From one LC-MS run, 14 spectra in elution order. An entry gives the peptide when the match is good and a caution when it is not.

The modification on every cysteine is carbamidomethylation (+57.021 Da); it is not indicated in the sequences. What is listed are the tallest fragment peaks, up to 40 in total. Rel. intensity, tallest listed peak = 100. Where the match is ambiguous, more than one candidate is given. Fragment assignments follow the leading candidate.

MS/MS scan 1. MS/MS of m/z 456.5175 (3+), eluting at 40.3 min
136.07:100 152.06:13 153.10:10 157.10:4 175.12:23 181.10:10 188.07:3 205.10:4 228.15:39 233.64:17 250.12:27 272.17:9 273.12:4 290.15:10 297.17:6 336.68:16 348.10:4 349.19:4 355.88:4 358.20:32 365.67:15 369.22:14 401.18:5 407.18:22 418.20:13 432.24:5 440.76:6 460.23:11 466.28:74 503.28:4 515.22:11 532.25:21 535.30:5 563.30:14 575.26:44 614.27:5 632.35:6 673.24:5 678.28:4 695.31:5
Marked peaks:
175.12 y1
228.15 b2
273.12 y2-NH3
290.15 y2
297.17 b3-H3PO4
401.18 y3-NH3
418.20 y3
460.23 b4-H3PO4
515.22 y4-NH3
532.25 y4
575.26 b5-H3PO4
673.24 b5
678.28 y5-NH3
695.31 y5
Proposed sequence: RAS[+79.9663]YDYNQDR
Confidence: almost certain, 99%
Could also be: n/a

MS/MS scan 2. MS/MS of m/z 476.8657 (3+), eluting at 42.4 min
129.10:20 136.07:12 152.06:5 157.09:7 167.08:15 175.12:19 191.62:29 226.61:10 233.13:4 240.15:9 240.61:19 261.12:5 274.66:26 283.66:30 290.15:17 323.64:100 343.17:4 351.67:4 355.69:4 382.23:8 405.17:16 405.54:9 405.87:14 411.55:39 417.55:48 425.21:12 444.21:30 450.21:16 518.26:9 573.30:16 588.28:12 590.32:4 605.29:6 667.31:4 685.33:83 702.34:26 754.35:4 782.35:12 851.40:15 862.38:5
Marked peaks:
175.12 y1
290.15 y2
351.67 y6++
405.17 y3
444.21 parent-H3PO4+++
518.26 y4
605.29 y5
702.34 y6
862.38 y7
Proposed sequence: SS[+79.9663]PSKCPSLDDR
Confidence: more likely than not, 75%
Could also be: S[+79.9663]SPSKCPSLDDR (less likely, 15%); SSPS[+79.9663]KCPSLDDR (less likely, 10%)
Positional isomers that this scan does not fully resolve.

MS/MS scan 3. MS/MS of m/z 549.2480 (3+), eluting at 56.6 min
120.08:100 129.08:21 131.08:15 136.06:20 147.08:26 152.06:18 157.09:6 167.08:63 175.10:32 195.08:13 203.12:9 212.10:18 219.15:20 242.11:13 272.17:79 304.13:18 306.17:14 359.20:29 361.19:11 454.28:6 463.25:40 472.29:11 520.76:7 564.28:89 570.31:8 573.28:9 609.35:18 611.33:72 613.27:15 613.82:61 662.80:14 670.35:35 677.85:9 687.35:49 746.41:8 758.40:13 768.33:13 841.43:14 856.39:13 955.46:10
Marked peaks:
120.08 imm(F)
147.08 a2
272.17 y2
304.13 b3-H2O
306.17 y5-H3PO4++
463.25 y8-H3PO4++
520.76 y9-H3PO4++
564.28 y10-H3PO4++
611.33 y5-H3PO4
613.27 y10++
613.82 y11-H3PO4++
662.80 y11++
687.35 y12-H3PO4++
Proposed sequence: SSFVSDNSLNRS[+79.9663]PR
Confidence: highly likely, 90%
Could also be: SSFVSDNS[+79.9663]LNRSPR (less likely, 10%)
Positional isomers that this scan does not fully resolve.

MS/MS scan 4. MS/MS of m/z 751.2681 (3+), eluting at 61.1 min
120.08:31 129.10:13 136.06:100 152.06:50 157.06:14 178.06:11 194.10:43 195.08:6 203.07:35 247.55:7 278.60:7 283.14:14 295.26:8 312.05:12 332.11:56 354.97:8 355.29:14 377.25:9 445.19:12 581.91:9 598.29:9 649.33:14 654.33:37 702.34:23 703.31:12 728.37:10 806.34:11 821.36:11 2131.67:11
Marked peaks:
129.10 y1-H2O
203.07 b2
332.11 b3
445.19 b4
821.36 y8
Proposed sequence: SDELLGS[+79.9663]DDS[+79.9663]HDGESESNAK
Confidence: less likely, 30%
Could also be: SDELLGSDDSHDGES[+79.9663]ES[+79.9663]NAK (less likely, 10%); SDELLGSDDS[+79.9663]HDGESES[+79.9663]NAK (less likely, 5%); SDELLGSDDS[+79.9663]HDGES[+79.9663]ESNAK (less likely, 5%)
Positional isomers that this scan does not fully resolve.

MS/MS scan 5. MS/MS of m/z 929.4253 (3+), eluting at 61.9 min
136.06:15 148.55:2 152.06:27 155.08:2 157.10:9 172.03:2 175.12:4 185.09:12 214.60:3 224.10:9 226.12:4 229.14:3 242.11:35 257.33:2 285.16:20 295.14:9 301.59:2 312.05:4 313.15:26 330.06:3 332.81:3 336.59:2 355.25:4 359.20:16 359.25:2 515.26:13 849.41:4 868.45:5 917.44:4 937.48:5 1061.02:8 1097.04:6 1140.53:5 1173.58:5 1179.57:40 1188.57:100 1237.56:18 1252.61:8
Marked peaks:
155.08 internal-PG
157.10 a2
175.12 y1
185.09 b2
224.10 b3-H2O
226.12 internal-PGA
242.11 b3
285.16 a4
295.14 b4-H2O
313.15 b4
359.20 y3
515.26 y5-H3PO4
937.48 y9-H3PO4
1061.02 y21-H3PO4++
1188.57 y24-H3PO4++
1252.61 y26-H3PO4++
Proposed sequence: SPGAPSAGEAEARPSPSTTPLPDSS[+79.9663]PSR
Confidence: more likely than not, 75%
Could also be: SPGAPSAGEAEARPSPSTTPLPDS[+79.9663]SPSR (less likely, 10%)
Positional isomers that this scan does not fully resolve.

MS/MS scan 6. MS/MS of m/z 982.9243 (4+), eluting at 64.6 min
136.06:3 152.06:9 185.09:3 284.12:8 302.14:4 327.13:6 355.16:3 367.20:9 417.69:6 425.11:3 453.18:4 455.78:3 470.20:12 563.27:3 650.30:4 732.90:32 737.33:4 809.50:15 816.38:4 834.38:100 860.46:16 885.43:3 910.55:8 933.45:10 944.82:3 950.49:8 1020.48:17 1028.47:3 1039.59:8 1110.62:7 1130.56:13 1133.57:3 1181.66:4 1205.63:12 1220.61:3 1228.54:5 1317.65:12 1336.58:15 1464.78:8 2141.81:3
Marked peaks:
185.09 internal-PS
284.12 b3-H2O
302.14 b3
355.16 b4-H2O
417.69 y8++
470.20 internal-PGNSN
563.27 y5
650.30 y6
737.33 y7
816.38 y8-H2O
834.38 y8
933.45 y9
1020.48 y10
1028.47 b10-H3PO4
1133.57 y11
1220.61 y12
1317.65 y13
1336.58 b12
Proposed sequence: AETASQSQRS[+79.9663]PISDNSGCDAPGNSNPSLSVPSSAESEK
Confidence: about even, 55%
Could also be: AETASQS[+79.9663]QRSPISDNSGCDAPGNSNPSLSVPSSAESEK (less likely, 15%); AETAS[+79.9663]QSQRSPISDNSGCDAPGNSNPSLSVPSSAESEK (less likely, 10%)
Positional isomers that this scan does not fully resolve.

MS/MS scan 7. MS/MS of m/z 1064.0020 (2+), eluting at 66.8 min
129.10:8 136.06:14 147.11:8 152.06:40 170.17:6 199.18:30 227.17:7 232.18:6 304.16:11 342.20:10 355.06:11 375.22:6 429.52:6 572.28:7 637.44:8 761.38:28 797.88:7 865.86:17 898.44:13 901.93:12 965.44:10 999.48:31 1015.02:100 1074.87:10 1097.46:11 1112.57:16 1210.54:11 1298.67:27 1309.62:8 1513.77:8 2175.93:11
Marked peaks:
129.10 y1-H2O
147.11 y1
199.18 a2
227.17 b2
342.20 b3
761.38 y8-H3PO4
898.44 y9-H3PO4
901.93 y19-H3PO4++
999.48 y10-H3PO4
1015.02 parent-H3PO4++
1097.46 y10
1112.57 y11-H3PO4
1210.54 y11
1298.67 y13-H3PO4
1309.62 y12
1513.77 y16-H3PO4
Proposed sequence: LIDSSGSASVLTHSSS[+79.9663]GNSLK
Confidence: less likely, 30%
Could also be: LIDSSGSASVLTHSS[+79.9663]SGNSLK (less likely, 25%); LIDSSGSASVLTHS[+79.9663]SSGNSLK (less likely, 25%); LIDSSGSASVLTHSSSGNS[+79.9663]LK (less likely, 20%)
Positional isomers that this scan does not fully resolve.

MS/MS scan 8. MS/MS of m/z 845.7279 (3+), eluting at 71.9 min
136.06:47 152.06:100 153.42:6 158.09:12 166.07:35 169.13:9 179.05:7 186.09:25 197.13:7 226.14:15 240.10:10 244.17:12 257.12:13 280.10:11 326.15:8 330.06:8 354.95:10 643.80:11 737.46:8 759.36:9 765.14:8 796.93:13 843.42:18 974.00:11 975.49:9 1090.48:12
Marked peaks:
158.09 a2
186.09 b2
240.10 b3-NH3
244.17 y2
257.12 b3
326.15 b4-H2O
643.80 y13++
759.36 internal-PLRS[+79.9663]PQ
843.42 y9
974.00 y19-H3PO4++
1090.48 y11
Proposed sequence: NAASFPLRS[+79.9663]PQPVCSPAGSEGTPK
Confidence: highly likely, 85%
Could also be: n/a

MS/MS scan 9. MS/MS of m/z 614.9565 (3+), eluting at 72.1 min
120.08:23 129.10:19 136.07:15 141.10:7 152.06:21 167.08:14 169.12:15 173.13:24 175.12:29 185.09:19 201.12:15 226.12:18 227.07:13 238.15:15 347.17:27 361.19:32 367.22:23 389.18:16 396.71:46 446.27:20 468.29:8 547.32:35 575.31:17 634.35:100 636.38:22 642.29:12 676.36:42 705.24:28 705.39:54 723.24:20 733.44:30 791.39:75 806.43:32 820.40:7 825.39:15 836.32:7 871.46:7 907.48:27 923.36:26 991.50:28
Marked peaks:
141.10 a2
175.12 y1
226.12 b3
361.19 a4
389.18 b4
547.32 y5
634.35 y6
642.29 b7-H3PO4
705.39 y7
806.43 y8
907.48 y9
Proposed sequence: APGYPSS[+79.9663]PVTTASGTTLR
Confidence: more likely than not, 75%
Could also be: APGYPS[+79.9663]SPVTTASGTTLR (less likely, 20%)
Positional isomers that this scan does not fully resolve.

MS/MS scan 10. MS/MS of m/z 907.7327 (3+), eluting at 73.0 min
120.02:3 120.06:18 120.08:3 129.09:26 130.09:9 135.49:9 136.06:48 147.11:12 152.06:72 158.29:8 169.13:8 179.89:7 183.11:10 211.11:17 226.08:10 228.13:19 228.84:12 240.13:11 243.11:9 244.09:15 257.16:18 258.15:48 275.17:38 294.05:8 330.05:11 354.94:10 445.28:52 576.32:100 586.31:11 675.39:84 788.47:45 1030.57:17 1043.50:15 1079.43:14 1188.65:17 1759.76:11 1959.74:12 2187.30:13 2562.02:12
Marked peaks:
130.09 y1-NH3
147.11 y1
211.11 b2-NH3
226.08 internal-NE-H2O
228.13 b2
243.11 internal-NQ
244.09 internal-NE
257.16 y2-H2O
258.15 y2-NH3
275.17 y2
445.28 y4
576.32 y5
586.31 y11-NH3++
675.39 y6
788.47 y7
1030.57 y9
1188.65 y11
Proposed sequence: LNES[+79.9663]DEQHQENEGTNQLVMGIQK
Confidence: highly likely, 90%
Could also be: n/a

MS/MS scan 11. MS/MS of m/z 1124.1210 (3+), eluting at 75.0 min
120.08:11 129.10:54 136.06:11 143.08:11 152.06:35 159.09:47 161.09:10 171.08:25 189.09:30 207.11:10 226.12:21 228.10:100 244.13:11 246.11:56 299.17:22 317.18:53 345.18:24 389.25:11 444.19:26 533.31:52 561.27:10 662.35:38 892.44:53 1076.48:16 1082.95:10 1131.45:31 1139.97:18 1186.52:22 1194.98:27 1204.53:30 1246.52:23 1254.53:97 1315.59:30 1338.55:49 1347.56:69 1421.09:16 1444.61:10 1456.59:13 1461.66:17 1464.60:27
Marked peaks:
120.08 imm(F)
129.10 y1-H2O
159.09 imm(W)
161.09 a2
171.08 b2-H2O
189.09 b2
226.12 internal-GVS-H2O
228.10 b3-H2O
244.13 internal-GVS
246.11 b3
317.18 a4
345.18 b4
389.25 y3
533.31 y5
561.27 b6-H2O
662.35 y6
892.44 y8
1076.48 y10-H3PO4
1131.45 y19++
1139.97 y20-H3PO4++
1204.53 y11-H3PO4
1254.53 y22-H3PO4++
1347.56 y23-H3PO4++
1421.09 y24-H3PO4++
1461.66 y13-H3PO4
1464.60 y25-H3PO4++
Proposed sequence: STGVSFWTQDSDENEQEQQS[+79.9663]DTEEGSNKK
Confidence: highly likely, 95%
Could also be: n/a

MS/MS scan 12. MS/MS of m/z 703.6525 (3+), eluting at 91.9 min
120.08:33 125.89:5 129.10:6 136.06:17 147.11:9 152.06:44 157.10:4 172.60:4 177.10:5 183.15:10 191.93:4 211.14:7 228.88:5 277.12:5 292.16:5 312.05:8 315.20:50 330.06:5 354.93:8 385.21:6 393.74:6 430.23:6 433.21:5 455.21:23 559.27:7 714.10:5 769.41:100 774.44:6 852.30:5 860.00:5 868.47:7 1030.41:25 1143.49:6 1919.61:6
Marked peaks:
120.08 imm(F)
129.10 y1-H2O
147.11 y1
183.15 internal-PI-CO
211.14 internal-PI
277.12 internal-FE
315.20 y3
385.21 y7++
430.23 y4
455.21 internal-PIED
559.27 y5
769.41 y7
868.47 y8
1030.41 b10-H3PO4
1143.49 b11-H3PO4
Proposed sequence: GPKS[+79.9663]DDDGFEIVPIEDPAK
Confidence: highly likely, 90%
Could also be: n/a

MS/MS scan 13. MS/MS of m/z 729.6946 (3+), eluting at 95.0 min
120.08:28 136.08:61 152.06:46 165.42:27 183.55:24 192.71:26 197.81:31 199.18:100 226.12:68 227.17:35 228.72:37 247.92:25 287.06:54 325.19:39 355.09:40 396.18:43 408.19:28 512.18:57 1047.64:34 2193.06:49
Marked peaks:
199.18 a2
226.12 internal-PGA
227.17 b2
287.06 y2
325.19 internal-PQV
512.18 y5
Proposed sequence: IIEVAPQVATQNVNPTPGAT[+79.9663]S
Confidence: less likely, 30%
Could also be: IIEVAPQVATQNVNPTPGATS[+79.9663] (less likely, 25%)
Positional isomers that this scan does not fully resolve.

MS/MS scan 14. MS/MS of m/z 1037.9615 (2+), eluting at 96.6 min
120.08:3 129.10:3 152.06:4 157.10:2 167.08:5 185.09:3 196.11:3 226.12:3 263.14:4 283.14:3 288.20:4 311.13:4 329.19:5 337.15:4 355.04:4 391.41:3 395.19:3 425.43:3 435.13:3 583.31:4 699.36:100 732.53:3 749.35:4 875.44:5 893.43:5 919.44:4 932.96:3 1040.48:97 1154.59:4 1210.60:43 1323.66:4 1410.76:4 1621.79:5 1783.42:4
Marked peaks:
157.10 internal-PS-CO
167.08 internal-PS-H2O
185.09 internal-PS
329.19 y3
435.13 b4-H2O
583.31 internal-PDSLGL
699.36 y6
1040.48 y9
1210.60 y11
1323.66 y12
Proposed sequence: TS[+79.9663]PSPDSLGLPEDPCLGPR
Confidence: about even, 45%
Could also be: TSPS[+79.9663]PDSLGLPEDPCLGPR (less likely, 30%); T[+79.9663]SPSPDSLGLPEDPCLGPR (less likely, 10%)
Positional isomers that this scan does not fully resolve.

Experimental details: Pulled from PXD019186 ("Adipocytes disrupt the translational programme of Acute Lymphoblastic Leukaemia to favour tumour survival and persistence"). Species sampled: Homo sapiens. The study asks how bone marrow adipocytes change the signalling of acute lymphoblastic leukaemia cells. Nalm-6 cells were co-cultured with 3T3-L1 adipocytes or pre-adipocytes for 24 or 72 h, then profiled by label-free phosphoproteomics. There were two biological replicates per condition, each injected twice. Recorded for this sample: strain: Nalm-6; material: leukaemia cells isolated from co-culture; health: acute lymphoblastic leukaemia; medium: RPMI 1640 with 10% FBS; extract: phosphopeptides (TiO2 enrichment). Proteolytic enzyme: trypsin. Acquisition instrument: Q Exactive.